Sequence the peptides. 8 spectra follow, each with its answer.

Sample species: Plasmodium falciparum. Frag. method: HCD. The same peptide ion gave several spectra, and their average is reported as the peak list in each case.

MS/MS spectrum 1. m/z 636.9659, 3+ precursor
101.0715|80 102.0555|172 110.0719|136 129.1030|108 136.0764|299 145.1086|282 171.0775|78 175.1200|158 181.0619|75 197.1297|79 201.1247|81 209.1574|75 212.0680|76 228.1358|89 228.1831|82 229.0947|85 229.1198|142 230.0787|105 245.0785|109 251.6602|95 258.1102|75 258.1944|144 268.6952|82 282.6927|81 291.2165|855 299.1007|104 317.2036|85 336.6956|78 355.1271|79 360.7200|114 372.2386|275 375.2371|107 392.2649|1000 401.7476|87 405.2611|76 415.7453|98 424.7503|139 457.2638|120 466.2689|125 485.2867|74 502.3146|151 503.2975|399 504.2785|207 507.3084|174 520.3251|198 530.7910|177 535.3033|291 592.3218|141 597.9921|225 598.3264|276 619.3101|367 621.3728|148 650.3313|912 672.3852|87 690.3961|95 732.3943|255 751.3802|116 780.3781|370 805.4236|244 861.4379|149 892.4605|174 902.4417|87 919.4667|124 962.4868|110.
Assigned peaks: 291.2165 y_1 +K(+144.10), 392.2649 y_2 +T, 520.3251 y_3 +Q, 621.3728 y_4 +T, 258.1944 b_1 +(+144.10)-I, 372.2386 b_2 +N, 535.3033 b_3 +Y, 650.3313 b_4 +D, 892.4605 b_6 +EL, 375.2371 y_2-NH3, 502.3146 y_3-H2O, 503.2975 y_3-NH3, 251.6602 y_3-H2O²⁺, 690.3961 y_5-H3PO4, 805.4236 y_6-H3PO4, 919.4667 y_7-H3PO4, 507.3084 a_3, 228.1358 internal LN, 230.0787 internal ND, 245.0785 internal DE, 101.0715 immonium Q, 102.0555 immonium E, 136.0764 immonium Y, 145.1086 cleaved tag
Putative IDs:
- (+144.10)-INYDELNDS(+79.97)TQTK(+144.10), very strong, 98%
Chemical formula: C72[13C]6H126N19[15N]2O32P
Cleavages seen: 9 of 12

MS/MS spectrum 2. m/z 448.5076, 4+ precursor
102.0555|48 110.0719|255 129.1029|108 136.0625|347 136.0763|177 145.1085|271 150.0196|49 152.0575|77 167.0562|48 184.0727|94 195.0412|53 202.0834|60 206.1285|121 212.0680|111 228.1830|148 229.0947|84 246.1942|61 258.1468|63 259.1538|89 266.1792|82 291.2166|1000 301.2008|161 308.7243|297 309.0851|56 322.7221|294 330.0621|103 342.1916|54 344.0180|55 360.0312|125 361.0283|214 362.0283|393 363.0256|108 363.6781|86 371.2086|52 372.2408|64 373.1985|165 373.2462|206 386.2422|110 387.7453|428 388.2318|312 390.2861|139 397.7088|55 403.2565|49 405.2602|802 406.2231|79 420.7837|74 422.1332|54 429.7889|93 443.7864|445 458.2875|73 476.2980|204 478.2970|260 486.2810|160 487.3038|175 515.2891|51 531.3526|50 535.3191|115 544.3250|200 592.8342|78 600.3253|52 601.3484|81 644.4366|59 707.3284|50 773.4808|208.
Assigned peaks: 291.2166 y_1 +K(+144.10), 405.2602 y_2 +N, 476.2980 y_3 +A, 531.3526 b_2 +(+144.10)-K(+144.10)N, 266.1792 b_2²⁺, 644.4366 b_3 +L, 322.7221 b_3²⁺, 773.4808 b_4 +E, 443.7864 b_5²⁺ +L, 487.3038 b_6²⁺ +S, 544.3250 b_7²⁺ +N, 601.3484 b_8²⁺ +N, 388.2318 y_2-NH3, 458.2875 y_3-H2O, 478.2970 b_6-H2O²⁺, 535.3191 b_7-H2O²⁺, 592.8342 b_8-NH3²⁺, 184.0727 internal SN-H2O, 202.0834 internal SN, 229.0947 internal NN, 102.0555 immonium E, 145.1085 cleaved tag
Putative IDs:
- (+144.10)-K(+144.10)NLELSNNNANK(+144.10), very strong, 99%
Chemical formula: C67[13C]9H131N22[15N]3O24
Cleavages seen: 10 of 11

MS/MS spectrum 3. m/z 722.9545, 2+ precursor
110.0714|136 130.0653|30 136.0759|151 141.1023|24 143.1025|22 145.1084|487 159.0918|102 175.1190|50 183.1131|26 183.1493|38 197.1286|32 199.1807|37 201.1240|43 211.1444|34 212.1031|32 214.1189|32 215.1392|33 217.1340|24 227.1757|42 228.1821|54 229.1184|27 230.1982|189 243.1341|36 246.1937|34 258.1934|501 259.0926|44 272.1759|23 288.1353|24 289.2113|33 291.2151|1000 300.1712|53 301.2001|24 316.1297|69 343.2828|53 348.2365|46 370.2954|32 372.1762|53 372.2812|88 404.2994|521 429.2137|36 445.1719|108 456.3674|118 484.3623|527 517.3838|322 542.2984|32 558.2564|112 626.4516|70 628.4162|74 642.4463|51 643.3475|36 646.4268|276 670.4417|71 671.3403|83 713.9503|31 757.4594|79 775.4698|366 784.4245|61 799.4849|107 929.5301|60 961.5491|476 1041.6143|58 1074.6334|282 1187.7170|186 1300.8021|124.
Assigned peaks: 291.2151 y_1 +K(+144.10), 404.2994 y_2 +I, 517.3838 y_3 +L, 646.4268 y_4 +E, 775.4698 y_5 +E, 961.5491 y_6 +W, 1074.6334 y_7 +L, 1187.7170 y_8 +I, 258.1934 b_1 +(+144.10)-I, 484.3623 b_3 +IL, 670.4417 b_4 +W, 799.4849 b_5 +E, 1041.6143 b_7 +EL, 628.4162 y_4-H2O, 757.4594 y_5-H2O, 230.1982 a_1, 343.2828 a_2, 456.3674 a_3, 642.4463 a_4, 713.9503 precursor-H2O²⁺, 199.1807 internal IL-CO, 215.1392 internal EL-CO, 227.1757 internal IL, 243.1341 internal EL, 259.0926 internal EE, 272.1759 internal LW-CO, 288.1353 internal WE-CO, 300.1712 internal LW, 316.1297 internal WE, 372.1762 internal EEL, 429.2137 internal LWE, 445.1719 internal WEE, 542.2984 internal ILWE, 558.2564 internal LWEE, 159.0918 immonium W, 145.1084 cleaved tag
Putative IDs:
- (+144.10)-IILWEELIK(+144.10), very strong, 99%
Chemical formula: C65[13C]6H117N13[15N]2O16
Cleavages seen: 8 of 8

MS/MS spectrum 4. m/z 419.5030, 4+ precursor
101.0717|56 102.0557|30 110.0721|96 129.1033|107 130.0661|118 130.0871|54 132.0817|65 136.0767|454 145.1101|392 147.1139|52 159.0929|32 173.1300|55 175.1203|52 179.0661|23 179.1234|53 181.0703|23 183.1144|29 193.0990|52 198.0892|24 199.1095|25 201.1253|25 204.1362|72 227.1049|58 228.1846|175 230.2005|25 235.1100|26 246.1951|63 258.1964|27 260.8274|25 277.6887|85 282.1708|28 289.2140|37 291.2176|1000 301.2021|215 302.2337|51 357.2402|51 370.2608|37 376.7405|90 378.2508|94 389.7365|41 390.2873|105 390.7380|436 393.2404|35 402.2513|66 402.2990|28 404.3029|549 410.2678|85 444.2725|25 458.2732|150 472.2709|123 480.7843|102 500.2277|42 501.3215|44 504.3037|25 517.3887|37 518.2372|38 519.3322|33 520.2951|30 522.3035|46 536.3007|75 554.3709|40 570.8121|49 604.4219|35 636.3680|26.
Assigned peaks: 291.2176 y_1 +K(+144.10), 404.3029 y_2 +L, 517.3887 y_3 +L, 604.4219 y_4 +S, 282.1708 b_1 +(+144.10)-H, 554.3709 b_2 +K(+144.10), 277.6887 b_2²⁺, 390.7380 b_4²⁺ +PE, 260.8274 b_4³⁺, 472.2709 b_5²⁺ +Y, 536.3007 b_6²⁺ +Q, 570.8121 b_7-H2O²⁺, 173.1300 internal SL-CO, 183.1144 internal SL-H2O, 199.1095 internal PE-CO, 201.1253 internal SL, 227.1049 internal PE, 370.2608 internal K(+144.10)P, 518.2372 internal PEYQ, 101.0717 immonium Q, 102.0557 immonium E, 110.0721 immonium H, 136.0767 immonium Y, 145.1101 cleaved tag
Putative IDs:
- (+144.10)-HK(+144.10)PEYQSLLK(+144.10), very strong, 99%
Chemical formula: C69[13C]9H127N18[15N]3O19
Cleavages seen: 8 of 9

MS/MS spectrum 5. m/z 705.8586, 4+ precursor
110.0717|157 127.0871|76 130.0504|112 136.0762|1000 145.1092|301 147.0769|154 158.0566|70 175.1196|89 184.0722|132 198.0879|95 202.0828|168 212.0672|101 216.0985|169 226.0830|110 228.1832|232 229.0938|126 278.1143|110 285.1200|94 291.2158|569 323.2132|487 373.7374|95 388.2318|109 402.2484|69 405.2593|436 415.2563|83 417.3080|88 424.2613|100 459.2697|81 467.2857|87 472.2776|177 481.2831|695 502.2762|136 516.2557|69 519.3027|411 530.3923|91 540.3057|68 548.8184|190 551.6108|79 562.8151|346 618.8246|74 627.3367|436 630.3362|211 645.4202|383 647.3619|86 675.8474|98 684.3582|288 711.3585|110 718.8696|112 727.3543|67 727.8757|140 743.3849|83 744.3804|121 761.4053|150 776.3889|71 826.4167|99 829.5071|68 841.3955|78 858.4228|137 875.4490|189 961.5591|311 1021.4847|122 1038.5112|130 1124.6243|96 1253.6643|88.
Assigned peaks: 291.2158 y_1 +K(+144.10), 405.2593 y_2 +N, 519.3027 y_3 +N, 647.3619 y_4 +Q, 761.4053 y_5 +N, 875.4490 y_6 +N, 1038.5112 y_7 +Y, 417.3080 b_1 +(+144.10)-K(+144.10), 530.3923 b_2 +I, 645.4202 b_3 +D, 323.2132 b_3²⁺, 373.7374 b_4²⁺ +T, 424.2613 b_5²⁺ +T, 961.5591 b_6 +N, 481.2831 b_6²⁺, 1124.6243 b_7 +Y, 562.8151 b_7²⁺, 1253.6643 b_8 +E, 627.3367 b_8²⁺, 684.3582 b_9²⁺ +N, 727.8757 b_10²⁺ +S, 388.2318 y_2-NH3, 502.2762 y_3-NH3, 630.3362 y_4-NH3, 744.3804 y_5-NH3, 858.4228 y_6-NH3, 1021.4847 y_7-NH3, 829.5071 b_5-H2O, 415.2563 b_5-H2O²⁺, 472.2776 b_6-H2O²⁺, 618.8246 b_8-NH3²⁺, 675.8474 b_9-NH3²⁺, 718.8696 b_10-H2O²⁺, 776.3889 b_11-NH3²⁺, 826.4167 b_12-H2O²⁺, 184.0722 internal NS-H2O, 198.0879 internal TN-H2O, 202.0828 internal NS, 216.0985 internal TN, 229.0938 internal NN, 278.1143 internal NY, 136.0762 immonium Y, 145.1092 cleaved tag
Putative IDs:
- (+144.10)-K(+144.10)IDTTNYENSNTLYNNQNNK(+144.10), very strong, 99%
Chemical formula: C111[13C]9H190N33[15N]3O42
Cleavages seen: 17 of 19

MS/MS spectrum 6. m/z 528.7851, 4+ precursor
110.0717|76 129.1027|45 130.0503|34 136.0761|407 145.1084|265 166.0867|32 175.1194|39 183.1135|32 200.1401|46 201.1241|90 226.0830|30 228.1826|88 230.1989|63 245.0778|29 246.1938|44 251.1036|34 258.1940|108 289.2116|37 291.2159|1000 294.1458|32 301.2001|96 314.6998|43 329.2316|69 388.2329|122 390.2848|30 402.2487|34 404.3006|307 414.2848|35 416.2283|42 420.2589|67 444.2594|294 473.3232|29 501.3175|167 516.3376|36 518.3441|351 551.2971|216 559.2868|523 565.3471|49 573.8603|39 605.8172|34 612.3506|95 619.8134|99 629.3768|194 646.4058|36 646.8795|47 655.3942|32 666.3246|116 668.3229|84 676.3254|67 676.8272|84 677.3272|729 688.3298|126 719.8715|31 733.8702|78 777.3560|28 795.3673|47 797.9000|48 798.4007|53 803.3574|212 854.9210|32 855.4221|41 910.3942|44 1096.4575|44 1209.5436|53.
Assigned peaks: 291.2159 y_1 +K(+144.10), 404.3006 y_2 +L, 518.3441 y_3 +N, 646.4058 y_4 +Q, 573.8603 y_7²⁺ +K(+144.10)DI, 655.3942 y_8²⁺ +Y, 258.1940 b_1 +(+144.10)-L, 329.2316 b_2 +A, 444.2594 b_3 +D, 559.2868 b_4 +D, 688.3298 b_5 +E, 803.3574 b_6 +D, 619.8134 b_8²⁺ +YK(+144.10), 677.3272 b_9²⁺ +D, 733.8702 b_10²⁺ +I, 797.9000 b_11²⁺ +Q, 854.9210 b_12²⁺ +N, 501.3175 y_3-NH3, 629.3768 y_4-NH3, 565.3471 y_7-NH3²⁺, 646.8795 y_8-NH3²⁺, 668.3229 b_9-H2O²⁺, 230.1989 a_1, 245.0778 internal DE, 388.2329 internal K(+144.10)D, 551.2971 internal DYK(+144.10), 666.3246 internal DYK(+144.10)D, 136.0761 immonium Y, 145.1084 cleaved tag, 798.4007 b_11²⁺ isotope, 855.4221 b_12²⁺ isotope
Putative IDs:
- (+144.10)-LADDEDYK(+144.10)DIQNLK(+144.10), very strong, 99%
Chemical formula: C84[13C]9H150N21[15N]3O31
Cleavages seen: 13 of 13

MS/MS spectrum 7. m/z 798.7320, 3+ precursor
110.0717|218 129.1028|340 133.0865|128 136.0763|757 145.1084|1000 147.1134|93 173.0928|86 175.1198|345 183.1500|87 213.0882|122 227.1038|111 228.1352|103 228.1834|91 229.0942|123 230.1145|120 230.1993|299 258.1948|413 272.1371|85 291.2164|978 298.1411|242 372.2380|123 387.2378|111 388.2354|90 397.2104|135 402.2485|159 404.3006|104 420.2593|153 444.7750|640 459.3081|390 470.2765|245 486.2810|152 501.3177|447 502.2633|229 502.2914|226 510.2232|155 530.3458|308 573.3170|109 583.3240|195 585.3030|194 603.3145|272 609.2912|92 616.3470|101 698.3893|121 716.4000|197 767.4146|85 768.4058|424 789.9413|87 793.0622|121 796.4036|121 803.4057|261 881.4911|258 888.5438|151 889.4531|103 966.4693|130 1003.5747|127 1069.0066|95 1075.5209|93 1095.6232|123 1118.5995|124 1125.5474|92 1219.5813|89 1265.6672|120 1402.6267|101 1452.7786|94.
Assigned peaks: 175.1198 y_1 +R, 402.2485 y_3 +LN, 501.3177 y_4 +V, 616.3470 y_5 +D, 888.5438 y_6 +K(+144.10), 444.7750 y_6²⁺, 1003.5747 y_7 +D, 502.2914 y_7²⁺, 1118.5995 y_8 +D, 1265.6672 y_9 +F, 796.4036 y_11²⁺ +YY, 1069.0066 y_16²⁺, 258.1948 b_1 +(+144.10)-I, 372.2380 b_2 +N, 486.2810 b_3 +N, 573.3170 b_4 +S, 803.4057 b_6 +TE, 966.4693 b_7 +Y, 272.1371 y_2-NH3, 230.1993 a_1, 793.0622 precursor-NH3³⁺, 136.0763 immonium Y, 145.1084 cleaved tag
Putative IDs:
- (+144.10)-INNSTEYYFDDK(+144.10)DVLNR, very strong, 99%
Chemical formula: C100[13C]6H160N26[15N]2O35
Cleavages seen: 14 of 16

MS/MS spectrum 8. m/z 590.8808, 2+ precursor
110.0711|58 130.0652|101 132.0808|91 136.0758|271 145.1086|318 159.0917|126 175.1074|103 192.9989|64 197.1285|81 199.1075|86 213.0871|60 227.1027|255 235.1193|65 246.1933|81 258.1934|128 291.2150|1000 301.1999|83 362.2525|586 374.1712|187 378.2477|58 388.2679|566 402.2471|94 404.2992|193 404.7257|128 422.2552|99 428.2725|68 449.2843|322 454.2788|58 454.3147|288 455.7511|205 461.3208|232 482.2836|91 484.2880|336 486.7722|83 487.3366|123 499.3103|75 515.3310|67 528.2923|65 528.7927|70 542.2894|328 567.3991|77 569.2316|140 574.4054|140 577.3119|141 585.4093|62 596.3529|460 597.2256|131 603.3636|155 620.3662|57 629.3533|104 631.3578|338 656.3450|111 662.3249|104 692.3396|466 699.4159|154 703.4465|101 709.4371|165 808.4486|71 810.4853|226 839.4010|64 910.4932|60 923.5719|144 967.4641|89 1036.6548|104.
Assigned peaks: 291.2150 y_1 +K(+144.10), 362.2525 y_2 +A, 449.2843 y_3 +S, 596.3529 y_4 +F, 709.4371 y_5 +L, 810.4853 y_6 +T, 923.5719 y_7 +L, 258.1934 b_1 +(+144.10)-L, 585.4093 b_4 +LTL, 454.3147 b_3-H2O, 567.3991 b_4-H2O, 145.1086 cleaved tag
Putative IDs:
- (+144.10)-LLTLFSAK(+144.10), very strong, 99%
Chemical formula: C51[13C]6H97N11[15N]2O13
Cleavages seen: 7 of 7